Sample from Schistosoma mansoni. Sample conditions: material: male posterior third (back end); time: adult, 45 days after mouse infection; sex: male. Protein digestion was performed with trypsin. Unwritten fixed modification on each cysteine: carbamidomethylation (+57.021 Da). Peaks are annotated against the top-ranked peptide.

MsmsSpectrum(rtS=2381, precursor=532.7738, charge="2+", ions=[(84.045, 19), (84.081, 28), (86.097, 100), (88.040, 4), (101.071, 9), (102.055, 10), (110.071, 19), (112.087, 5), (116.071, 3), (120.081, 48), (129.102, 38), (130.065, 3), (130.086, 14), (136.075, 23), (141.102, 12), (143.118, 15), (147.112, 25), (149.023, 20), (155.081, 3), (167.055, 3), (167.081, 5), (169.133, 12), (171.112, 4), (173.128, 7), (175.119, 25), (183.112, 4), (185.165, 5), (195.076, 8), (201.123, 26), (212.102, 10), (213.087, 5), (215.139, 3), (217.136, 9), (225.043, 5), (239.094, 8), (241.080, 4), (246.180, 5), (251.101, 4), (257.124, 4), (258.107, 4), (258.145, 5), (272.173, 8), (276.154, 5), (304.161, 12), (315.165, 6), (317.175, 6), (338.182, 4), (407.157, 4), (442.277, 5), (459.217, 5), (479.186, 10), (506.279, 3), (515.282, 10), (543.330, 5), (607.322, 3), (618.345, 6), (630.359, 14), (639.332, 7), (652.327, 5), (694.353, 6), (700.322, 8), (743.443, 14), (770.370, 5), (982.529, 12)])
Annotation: 175.119 (y1+); 506.279 (y4+); 607.322 (y5+); 304.161 (y5++); 694.353 (y6+); 258.107 (b2+); 442.277 (y4-CH4SO+); 630.359 (y6-CH4SO+); 743.443 (y7-CH4SO+); 241.080 (b2-NH3+); 101.071 (a1+); 84.045 (E-H2O immonium); 86.097 (L/I immonium); 102.055 (E immonium); 112.087 (R-NH3 immonium)
First choice: QELSTALM(ox)R
ID confidence: 0.80
Next best: something unlisted (prob. 0.20)
Observed mass: 1063.533 Da